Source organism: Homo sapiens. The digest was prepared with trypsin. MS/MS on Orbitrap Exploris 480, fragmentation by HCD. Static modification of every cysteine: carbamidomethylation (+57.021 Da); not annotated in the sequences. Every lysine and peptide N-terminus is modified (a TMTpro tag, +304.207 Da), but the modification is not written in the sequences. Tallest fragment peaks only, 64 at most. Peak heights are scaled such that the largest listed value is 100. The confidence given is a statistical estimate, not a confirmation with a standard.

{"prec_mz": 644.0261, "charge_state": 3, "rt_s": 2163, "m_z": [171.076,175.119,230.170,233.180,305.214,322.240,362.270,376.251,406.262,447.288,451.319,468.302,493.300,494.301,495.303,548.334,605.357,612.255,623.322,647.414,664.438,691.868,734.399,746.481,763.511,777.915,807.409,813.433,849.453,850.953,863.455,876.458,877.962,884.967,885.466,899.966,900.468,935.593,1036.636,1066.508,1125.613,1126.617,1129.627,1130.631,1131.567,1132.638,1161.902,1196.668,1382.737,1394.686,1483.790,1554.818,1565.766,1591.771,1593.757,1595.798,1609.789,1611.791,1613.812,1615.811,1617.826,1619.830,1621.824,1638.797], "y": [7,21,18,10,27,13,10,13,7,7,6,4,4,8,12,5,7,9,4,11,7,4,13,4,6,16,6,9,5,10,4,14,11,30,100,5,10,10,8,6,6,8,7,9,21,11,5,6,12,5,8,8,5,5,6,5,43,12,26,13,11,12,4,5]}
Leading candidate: AATGECTATVGKR [very high]
Error: -1.8 ppm
Intensity explained: 27%
Backbone bonds with an ion: 11 of 12
Protein's organism: Homo sapiens
Order not shown by the fragments: G11-K12
Annotation: 175.12 y(1) +R; 664.44 y(3) +GK; 763.51 y(4) +V; 935.59 y(6) +AT; 468.30 y(6)(2+); 1036.64 y(7) +T; 1196.67 y(8) +C; 1382.74 y(10) +GE; 691.87 y(10)(2+); 1483.79 y(11) +T; 1554.82 y(12) +A; 777.92 y(12)(2+); 376.25 b(1) +A; 447.29 b(2) +A; 548.33 b(3) +T; 605.36 b(4) +G; 734.40 b(5) +E; 1066.51 b(8) +CTA; 647.41 y(3)-NH3; 746.48 y(4)-NH3; 305.21 cleaved tag